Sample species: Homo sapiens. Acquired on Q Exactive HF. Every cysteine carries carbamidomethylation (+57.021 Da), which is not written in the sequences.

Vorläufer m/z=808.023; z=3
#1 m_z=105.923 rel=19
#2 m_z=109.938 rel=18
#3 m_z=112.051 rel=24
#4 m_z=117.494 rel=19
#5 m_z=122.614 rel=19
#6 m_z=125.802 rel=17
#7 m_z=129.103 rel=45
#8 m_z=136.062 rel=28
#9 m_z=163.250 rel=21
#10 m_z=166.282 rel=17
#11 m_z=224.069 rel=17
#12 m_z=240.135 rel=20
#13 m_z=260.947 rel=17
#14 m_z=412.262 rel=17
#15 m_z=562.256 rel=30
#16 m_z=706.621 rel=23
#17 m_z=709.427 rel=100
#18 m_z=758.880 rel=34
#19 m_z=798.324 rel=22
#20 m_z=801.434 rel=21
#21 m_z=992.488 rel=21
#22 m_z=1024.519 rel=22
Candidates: no reliable match
Precursor neutral mass: 2421.047 Da